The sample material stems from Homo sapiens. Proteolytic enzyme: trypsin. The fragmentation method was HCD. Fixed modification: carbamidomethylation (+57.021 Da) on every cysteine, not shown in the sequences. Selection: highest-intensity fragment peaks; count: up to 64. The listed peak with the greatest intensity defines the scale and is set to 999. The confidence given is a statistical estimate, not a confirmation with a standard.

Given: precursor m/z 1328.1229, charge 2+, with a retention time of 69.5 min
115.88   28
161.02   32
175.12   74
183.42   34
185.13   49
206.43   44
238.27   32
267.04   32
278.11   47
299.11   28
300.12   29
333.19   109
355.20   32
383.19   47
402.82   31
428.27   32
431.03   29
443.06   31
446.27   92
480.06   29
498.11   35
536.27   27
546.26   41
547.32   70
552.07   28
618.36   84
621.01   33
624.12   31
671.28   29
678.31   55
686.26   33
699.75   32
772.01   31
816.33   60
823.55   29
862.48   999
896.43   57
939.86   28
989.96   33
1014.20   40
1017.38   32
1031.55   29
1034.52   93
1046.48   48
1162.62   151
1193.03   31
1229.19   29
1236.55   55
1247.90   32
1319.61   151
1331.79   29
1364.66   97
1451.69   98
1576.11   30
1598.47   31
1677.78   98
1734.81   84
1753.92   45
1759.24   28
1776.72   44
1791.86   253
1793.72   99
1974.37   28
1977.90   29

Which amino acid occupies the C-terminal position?
It is arginine (R).

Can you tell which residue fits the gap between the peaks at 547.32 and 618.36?
The gap amounts to 71.04; the matching residue is alanine (A) at residue mass 71.04.

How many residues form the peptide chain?
Length: 25 residues.

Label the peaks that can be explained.
ion	m/z
y8	862.48
y18	1791.86
precursor-NH3^2	1319.61
y11	1162.62
y3	333.19
y16	1677.78
y14	1451.69
y13	1364.66
y10	1034.52
y4	446.27
y6	618.36
y17	1734.81
y1	175.12
y5	547.32
y18^2	896.43
b6	678.31
b2	185.13
y20^2	1046.48
internal YN	278.11
b4-H2O	383.19
b17-NH3	1776.72
b5-H2O	546.26
y19	1977.90

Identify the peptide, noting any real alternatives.
LASEYNWGGPESSDKGDPFATLSAR
How sure: very strong, 99%

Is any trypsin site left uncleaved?
1 altogether: after K15.

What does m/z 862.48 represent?
m/z 862.48 = y8; the last 8 residues (PFATLSAR), charge 1+.

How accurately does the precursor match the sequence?
Expected m/z 1328.1197; deviation +2.4 ppm.

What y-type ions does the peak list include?
y1, y3, y4, y5, y6, y8, y10, y11, y13, y14, y16, y17, y18, y19 and y20.